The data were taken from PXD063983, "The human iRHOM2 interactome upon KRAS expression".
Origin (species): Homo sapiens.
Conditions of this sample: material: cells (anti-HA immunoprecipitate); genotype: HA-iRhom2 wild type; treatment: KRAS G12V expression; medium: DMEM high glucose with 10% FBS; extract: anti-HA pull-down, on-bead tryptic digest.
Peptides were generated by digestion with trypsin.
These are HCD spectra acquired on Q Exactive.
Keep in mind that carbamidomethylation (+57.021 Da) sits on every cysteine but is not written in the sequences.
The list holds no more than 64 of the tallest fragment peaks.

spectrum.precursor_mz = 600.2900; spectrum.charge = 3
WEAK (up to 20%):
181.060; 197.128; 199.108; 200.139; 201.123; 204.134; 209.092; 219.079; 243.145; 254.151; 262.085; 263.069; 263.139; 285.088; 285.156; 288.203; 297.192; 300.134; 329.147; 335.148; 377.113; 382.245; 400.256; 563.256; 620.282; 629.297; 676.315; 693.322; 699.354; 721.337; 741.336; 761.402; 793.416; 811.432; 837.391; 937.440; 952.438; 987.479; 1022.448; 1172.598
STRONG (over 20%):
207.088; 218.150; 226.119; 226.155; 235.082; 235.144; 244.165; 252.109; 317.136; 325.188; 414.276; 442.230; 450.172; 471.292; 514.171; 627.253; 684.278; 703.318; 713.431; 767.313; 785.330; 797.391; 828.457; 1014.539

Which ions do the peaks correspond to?
y2+: 218.150
y4+: 414.276
y5+: 471.292
y7+: 713.431
y8+: 828.457
y9+: 1014.539
y11+: 1172.598
b2+: 252.109
b4+: 514.171
b5+: 627.253
b6+: 684.278
b7+: 785.330
y2-H2O+: 200.139
y2-NH3+: 201.123
y8-NH3+: 811.432
b2-NH3+: 235.082
b3-CH4SO+: 335.148
b4-CH4SO+: 450.172
b5-CH4SO+: 563.256
b6-CH4SO+: 620.282
b7-H2O+: 767.313
int. PV: 197.128
int. NK: 243.145
int. GPV: 254.151
int. NM[Oxidation]: 262.085
int. M[Oxidation]D: 263.069
int. GPVA: 325.188
int. NM[Oxidation]D: 377.113
int. KGPV: 382.245

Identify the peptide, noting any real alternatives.
#1 HNM[Oxidation]DIGTWDNKGPVAK, probability 0.99

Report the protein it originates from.
YTH domain-containing family protein 2 (YTHDF2, Q9Y5A9), residues 271 to 286.